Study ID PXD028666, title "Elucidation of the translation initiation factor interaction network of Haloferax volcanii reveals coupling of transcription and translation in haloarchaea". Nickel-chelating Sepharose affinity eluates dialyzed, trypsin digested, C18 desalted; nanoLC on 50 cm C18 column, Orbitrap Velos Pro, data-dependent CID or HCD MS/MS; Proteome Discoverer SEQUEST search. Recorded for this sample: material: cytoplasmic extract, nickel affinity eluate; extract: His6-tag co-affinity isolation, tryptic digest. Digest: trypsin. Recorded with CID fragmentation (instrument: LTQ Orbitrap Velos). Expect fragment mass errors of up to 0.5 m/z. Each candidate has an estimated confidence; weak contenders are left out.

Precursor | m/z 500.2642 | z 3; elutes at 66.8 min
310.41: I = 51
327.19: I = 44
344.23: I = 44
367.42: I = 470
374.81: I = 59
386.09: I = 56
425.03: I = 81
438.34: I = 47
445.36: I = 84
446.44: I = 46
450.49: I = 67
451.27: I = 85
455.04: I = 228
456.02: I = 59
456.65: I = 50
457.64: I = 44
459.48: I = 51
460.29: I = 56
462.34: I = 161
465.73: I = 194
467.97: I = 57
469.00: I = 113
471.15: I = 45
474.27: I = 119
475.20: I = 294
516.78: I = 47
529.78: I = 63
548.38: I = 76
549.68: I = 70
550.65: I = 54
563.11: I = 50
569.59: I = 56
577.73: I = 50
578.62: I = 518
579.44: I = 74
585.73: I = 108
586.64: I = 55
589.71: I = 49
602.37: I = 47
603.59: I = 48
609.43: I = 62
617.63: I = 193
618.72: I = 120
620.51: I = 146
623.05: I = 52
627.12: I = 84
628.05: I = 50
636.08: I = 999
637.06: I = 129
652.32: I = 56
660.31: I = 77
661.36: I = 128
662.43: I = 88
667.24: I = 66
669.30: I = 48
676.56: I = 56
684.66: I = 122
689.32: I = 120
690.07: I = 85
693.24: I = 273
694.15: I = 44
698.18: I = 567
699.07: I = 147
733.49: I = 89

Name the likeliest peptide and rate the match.
NNDGLHDLGIRFK
Est. probability: 99%
Alternative assignments: none

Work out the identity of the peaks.
* 344.23 = b3
* 367.42 = y6++
* 425.03 = y7++
* 469.00 = b9++
* 578.62 = y10++
* 620.51 = y5
* 636.08 = y11++
* 693.24 = y12++
* 733.49 = y6

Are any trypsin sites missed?
1 left uncut: after R11.